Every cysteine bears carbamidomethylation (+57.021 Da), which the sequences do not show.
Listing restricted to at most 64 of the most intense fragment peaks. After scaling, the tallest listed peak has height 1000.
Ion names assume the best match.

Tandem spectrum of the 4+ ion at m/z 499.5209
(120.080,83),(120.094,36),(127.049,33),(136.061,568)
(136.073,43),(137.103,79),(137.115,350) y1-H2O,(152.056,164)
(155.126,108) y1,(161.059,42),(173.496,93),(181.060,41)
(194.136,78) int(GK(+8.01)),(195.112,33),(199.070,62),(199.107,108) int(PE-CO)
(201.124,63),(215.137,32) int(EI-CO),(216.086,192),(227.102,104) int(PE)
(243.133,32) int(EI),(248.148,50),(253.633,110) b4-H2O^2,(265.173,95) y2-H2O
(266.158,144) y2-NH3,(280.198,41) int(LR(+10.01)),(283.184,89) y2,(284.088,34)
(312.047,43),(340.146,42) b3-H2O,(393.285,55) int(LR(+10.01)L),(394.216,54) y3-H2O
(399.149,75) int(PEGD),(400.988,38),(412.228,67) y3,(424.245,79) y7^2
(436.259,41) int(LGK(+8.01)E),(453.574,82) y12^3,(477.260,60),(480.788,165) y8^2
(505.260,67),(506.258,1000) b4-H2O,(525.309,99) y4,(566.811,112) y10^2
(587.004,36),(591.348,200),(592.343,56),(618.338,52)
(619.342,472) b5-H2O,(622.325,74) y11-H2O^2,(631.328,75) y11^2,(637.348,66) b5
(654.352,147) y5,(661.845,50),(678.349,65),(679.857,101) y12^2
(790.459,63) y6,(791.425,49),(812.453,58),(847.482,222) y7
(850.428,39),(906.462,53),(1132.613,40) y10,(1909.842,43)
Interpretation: EDLR(+10.01)LPEGDLGK(+8.01)EIEQK(+8.01)
Confidence: 0.99
Modifications: a heavy SILAC label on R4, a heavy SILAC label on K12 and a heavy SILAC label on K17 | Molecular formula: C66[13C]18H141N15[15N]8O31 | Calculated mass: 1994.0531 Da | Share of listed intensity explained: 64% | Backbone bonds with an ion: 11 of 16

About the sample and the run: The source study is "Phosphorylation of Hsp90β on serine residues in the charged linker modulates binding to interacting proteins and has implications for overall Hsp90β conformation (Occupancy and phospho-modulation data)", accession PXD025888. The material is from Homo sapiens. Spectra from Orbitrap Fusion.